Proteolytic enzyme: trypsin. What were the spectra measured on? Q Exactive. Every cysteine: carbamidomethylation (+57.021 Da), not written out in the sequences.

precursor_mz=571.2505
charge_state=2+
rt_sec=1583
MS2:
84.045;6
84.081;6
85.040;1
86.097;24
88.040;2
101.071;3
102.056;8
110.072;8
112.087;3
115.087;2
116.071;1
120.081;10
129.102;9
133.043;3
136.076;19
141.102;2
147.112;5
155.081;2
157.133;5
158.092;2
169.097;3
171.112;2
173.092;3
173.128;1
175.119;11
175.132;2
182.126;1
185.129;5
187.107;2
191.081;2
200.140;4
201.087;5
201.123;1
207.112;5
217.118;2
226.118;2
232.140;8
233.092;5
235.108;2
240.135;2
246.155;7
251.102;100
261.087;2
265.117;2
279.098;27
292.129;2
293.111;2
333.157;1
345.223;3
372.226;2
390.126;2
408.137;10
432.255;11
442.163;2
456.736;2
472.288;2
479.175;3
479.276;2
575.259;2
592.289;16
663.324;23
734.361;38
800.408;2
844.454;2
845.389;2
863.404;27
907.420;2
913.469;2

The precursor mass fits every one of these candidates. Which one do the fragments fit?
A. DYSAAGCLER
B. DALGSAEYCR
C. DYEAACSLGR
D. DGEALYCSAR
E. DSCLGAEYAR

Option C.

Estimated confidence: 99%
Annotation: 175.12 (y1+); 232.14 (y2+); 345.22 (y3+); 432.26 (y4+); 592.29 (y5+); 663.32 (y6+); 734.36 (y7+); 863.40 (y8+); 279.10 (b2+); 408.14 (b3+); 479.18 (b4+); 158.09 (y1-NH3+); 575.26 (y5-NH3+); 845.39 (y8-H2O+); 261.09 (b2-H2O+); 390.13 (b3-H2O+); 88.04 (a1+); 251.10 (a2+); 171.11 (int. LG); 173.09 (int. EA-CO); 173.13 (int. SL-CO); 201.09 (int. EA); 201.12 (int. SL); 265.12 (int. YE-CO); 293.11 (int. YE); 84.05 (Imm-E-H2O); 86.10 (Imm-L/I); 102.06 (Imm-E); 112.09 (Imm-R-NH3); 133.04 (Imm-C(cam)); 136.08 (Imm-Y)